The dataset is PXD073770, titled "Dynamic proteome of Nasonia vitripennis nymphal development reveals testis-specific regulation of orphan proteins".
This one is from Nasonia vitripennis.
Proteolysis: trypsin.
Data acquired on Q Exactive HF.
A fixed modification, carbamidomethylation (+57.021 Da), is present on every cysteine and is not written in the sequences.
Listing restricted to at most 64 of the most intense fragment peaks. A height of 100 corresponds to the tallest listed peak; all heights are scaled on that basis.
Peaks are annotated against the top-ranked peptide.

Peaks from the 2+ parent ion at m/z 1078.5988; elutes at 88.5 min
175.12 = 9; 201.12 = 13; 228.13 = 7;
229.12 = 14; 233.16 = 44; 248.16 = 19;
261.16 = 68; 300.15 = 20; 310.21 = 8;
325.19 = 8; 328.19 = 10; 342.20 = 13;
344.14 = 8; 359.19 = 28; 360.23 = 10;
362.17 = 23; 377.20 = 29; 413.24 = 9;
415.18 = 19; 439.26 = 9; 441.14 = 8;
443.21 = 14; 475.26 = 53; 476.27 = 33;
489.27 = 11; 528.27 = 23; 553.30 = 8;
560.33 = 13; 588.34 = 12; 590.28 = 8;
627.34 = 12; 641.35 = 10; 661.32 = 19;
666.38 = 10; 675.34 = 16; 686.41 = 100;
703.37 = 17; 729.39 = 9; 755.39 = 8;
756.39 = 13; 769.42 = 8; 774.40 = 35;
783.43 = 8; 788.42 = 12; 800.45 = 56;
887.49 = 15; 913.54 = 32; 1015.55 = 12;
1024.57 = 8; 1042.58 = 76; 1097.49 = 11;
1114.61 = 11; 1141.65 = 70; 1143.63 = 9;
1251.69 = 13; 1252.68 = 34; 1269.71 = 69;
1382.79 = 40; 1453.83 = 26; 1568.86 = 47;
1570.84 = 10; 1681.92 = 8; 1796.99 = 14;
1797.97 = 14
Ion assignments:
y2 +TK 248.16
y3 +E 377.20
y4 +V 476.27
y6 +PL 686.41
y7 +N 800.45
y8 +I 913.54
y9 +E 1042.58
y10 +V 1141.65
y11 +Q 1269.71
y12 +L 1382.79
y13 +A 1453.83
y14 +D 1568.86
b2 +LF 261.16
b4 +VD 475.26
b5 +I 588.34
b6 +D 703.37
b7 +A 774.40
b8 +L 887.49
b9 +Q 1015.55
b10 +V 1114.61
y3-H2O 359.19
y7-NH3 783.43
y9-H2O 1024.57
y11-H2O 1251.69
y11-NH3 1252.68
b7-H2O 756.39
a2 233.16
internal DI-CO 201.12
internal QV 228.13
internal DI 229.12
internal IDA 300.15
internal PLV 310.21
internal INP 325.19
internal VDI 328.19
internal VEI 342.20
internal DID 344.14
internal FVD 362.17
internal IDAL 413.24
internal DIDA 415.18
internal PLVE 439.26
internal VDID 443.21
Best hit: LFVDIDALQVEINPLVETK
Assignment confidence: firm
Calculated mass: 2155.1776 Da
Precursor mass error: +2.5 ppm
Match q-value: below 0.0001
Species: Nasonia vitripennis
Neutral mass: 2155.183 Da
Residues whose order the peaks leave open: L1-F2, V3-D4, P14-L15, T18-K19